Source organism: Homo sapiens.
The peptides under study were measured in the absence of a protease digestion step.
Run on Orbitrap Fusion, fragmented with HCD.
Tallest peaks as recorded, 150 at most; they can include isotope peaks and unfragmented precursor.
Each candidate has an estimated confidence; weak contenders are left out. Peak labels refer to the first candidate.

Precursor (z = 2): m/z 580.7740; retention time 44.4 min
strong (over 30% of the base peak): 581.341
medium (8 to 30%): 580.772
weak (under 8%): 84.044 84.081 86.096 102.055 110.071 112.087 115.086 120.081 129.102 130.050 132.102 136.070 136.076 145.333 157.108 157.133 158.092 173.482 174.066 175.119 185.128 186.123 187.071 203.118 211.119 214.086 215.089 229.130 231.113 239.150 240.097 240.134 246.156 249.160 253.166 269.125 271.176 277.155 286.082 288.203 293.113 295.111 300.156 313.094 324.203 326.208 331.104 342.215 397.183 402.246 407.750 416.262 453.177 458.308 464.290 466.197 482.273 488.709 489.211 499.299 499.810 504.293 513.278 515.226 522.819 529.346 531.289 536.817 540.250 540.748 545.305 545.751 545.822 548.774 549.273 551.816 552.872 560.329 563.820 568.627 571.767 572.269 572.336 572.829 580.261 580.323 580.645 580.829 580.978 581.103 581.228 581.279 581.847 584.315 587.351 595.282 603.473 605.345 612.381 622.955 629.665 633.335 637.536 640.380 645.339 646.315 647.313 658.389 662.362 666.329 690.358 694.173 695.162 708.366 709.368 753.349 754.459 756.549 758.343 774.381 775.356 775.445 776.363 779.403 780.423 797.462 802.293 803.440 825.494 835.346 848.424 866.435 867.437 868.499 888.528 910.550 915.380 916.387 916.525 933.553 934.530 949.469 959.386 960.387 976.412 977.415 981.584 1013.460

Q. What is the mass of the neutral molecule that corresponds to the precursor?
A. Result 1159.533 Da; calc: (m/z − 1.00728) × 2.

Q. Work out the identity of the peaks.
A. 132.102: y1 +I, 288.203: y2 +R, 416.262: y3 +Q, 545.305: y4 +E, 708.366: y5 +Y, 779.403: y6 +A, 866.435: y7 +S, 1013.460: y8 +M[Oxidation], 295.111: b2 +FM[Oxidation], 453.177: b4 +SA, 515.226: b8²⁺, 271.176: y2-NH3, 690.358: y5-H2O, 848.424: y7-H2O, 949.469: y8-CH4SO, 231.113: b2-CH4SO, 548.774: parent-CH4SO²⁺, 571.767: parent-H2O²⁺, 580.772: parent²⁺, 84.044: Imm-E-H2O, 86.096: Imm-L/I, 102.055: Imm-E, 112.087: Imm-R-NH3, 120.081: Imm-F, 136.076: Imm-Y, 549.273: parent-CH4SO²⁺+i, 572.269: parent-H2O²⁺+i, 709.368: y5+i, 867.437: y7+i

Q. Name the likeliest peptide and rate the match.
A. FM[Oxidation]SAYEQRI [99%]

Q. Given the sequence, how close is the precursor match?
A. Calculated m/z: 580.7739; error: +0.2 ppm.